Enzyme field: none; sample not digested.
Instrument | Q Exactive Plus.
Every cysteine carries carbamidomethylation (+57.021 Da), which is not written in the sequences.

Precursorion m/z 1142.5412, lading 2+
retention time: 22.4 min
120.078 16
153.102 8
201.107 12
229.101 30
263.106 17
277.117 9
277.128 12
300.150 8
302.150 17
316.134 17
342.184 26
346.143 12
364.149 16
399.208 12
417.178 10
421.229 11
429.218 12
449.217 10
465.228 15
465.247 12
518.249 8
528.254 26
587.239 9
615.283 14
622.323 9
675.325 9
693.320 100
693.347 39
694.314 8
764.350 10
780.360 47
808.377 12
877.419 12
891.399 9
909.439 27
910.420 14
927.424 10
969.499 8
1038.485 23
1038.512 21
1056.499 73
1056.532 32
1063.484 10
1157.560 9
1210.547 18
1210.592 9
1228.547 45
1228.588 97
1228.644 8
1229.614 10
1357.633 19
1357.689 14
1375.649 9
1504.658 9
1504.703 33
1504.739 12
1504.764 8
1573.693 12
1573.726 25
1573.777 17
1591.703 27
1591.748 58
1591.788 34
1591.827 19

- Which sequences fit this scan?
  FDTASTGKTFPGFFSPMLGEF
Confidence: very high

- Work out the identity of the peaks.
  m/z 120.078: immonium F
m/z 201.107: int(PM-CO)
m/z 229.101: int(PM)
m/z 263.106: b2
m/z 277.117: y2-H2O
m/z 300.150: int(LGE)
m/z 302.150: int(FPG)
m/z 316.134: int(SPM)
m/z 342.184: int(PML)
m/z 346.143: b3-H2O
m/z 364.149: b3
m/z 399.208: int(PMLG)
m/z 417.178: b4-H2O
m/z 429.218: int(SPML)
m/z 449.217: int(FPGF)
m/z 465.228: y4
m/z 528.254: int(PMLGE)
m/z 675.325: y6-H2O
m/z 693.320: y6
m/z 694.314: y6 13C
m/z 780.360: y7
m/z 808.377: b8
m/z 891.399: b9-H2O
m/z 909.439: b9
m/z 910.420: b17^2
m/z 927.424: y8
m/z 1038.485: b10-H2O
m/z 1056.499: b10
m/z 1210.547: y11-H2O
m/z 1210.592: b12
m/z 1228.588: y11
m/z 1357.633: b13
m/z 1375.649: y12
m/z 1504.703: b14
m/z 1573.726: b15-H2O
m/z 1591.748: b15

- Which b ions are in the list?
  b2, b3, b8, b9, b10, b12, b13, b14, b15 and b17.

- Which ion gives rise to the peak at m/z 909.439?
  m/z 909.439 is labelled b9, which refers to the first 9 residues (FDTASTGKT), charge 1+.

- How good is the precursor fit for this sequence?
  Calculation gives m/z 1142.5352, hence an error of +5.3 ppm.